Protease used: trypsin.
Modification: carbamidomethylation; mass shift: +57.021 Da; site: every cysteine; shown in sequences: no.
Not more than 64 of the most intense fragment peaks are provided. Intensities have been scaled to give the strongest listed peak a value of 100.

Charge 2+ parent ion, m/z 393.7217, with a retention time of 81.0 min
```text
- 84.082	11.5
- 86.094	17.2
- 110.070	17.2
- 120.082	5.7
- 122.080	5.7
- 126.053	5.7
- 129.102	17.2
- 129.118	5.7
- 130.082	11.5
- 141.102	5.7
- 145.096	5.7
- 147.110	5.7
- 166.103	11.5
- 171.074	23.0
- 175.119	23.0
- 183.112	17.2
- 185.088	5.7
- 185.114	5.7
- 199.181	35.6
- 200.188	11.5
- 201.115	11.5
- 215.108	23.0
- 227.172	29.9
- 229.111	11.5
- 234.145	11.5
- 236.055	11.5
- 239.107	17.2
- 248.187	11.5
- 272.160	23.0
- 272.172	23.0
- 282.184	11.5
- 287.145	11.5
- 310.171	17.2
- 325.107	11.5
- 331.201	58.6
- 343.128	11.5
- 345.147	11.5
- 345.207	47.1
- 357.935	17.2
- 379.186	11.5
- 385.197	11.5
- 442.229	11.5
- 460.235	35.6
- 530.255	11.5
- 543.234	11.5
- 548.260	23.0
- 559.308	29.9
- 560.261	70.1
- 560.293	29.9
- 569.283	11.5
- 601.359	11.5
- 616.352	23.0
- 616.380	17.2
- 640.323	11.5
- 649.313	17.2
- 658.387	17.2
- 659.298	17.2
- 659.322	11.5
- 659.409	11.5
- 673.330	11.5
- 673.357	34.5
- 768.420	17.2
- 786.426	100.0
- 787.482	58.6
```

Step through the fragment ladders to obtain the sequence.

With m/z 393.7217 and charge 2+, the precursor has a neutral mass of 785.429 Da.

From the C-terminus, the y series, with water plus one proton (19.018) as its origin:
y1 147.110: +128.092 = K
y2 234.145: +87.035 = S
y3 331.201: +97.056 = P
y5 560.261: +229.060 = a gap consistent with D + N
y6 673.357: +113.096 = L/I
Remainder from the last y ion to MH+: 113.08 = L/I

Start at 1.007 (a proton) and follow the b series from the N-terminus:
b2 227.172: +226.165 = possibly L/I + L/I
b(n) 640.323: +413.151 = residues left unassigned
MH+ less water exceeds the last b ion by 128.10, corresponding to K

From these steps alone: LL[229.060 Da]PSK. Leu and Ile weigh the same, so both are written L.

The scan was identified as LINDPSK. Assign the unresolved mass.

229.060 Da is ND, whose residues add up to 229.070.
Peptide mass: 785.428 Da (calculated).

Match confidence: confident
Fragment annotation: 84.08 immonium K-17 | 86.09 immonium L/I | 129.10 y1-18 | 130.08 y1-17 | 147.11 y1 | 199.18 a2 | 200.19 a2 isotope | 215.11 y4-17^2 | 227.17 b2 | 234.15 y2 | 331.20 y3 | 385.20 precursor-17^2 | 543.23 y5-17 | 560.26 y5 | 640.32 b6 | 673.36 y6 | 786.43 precursor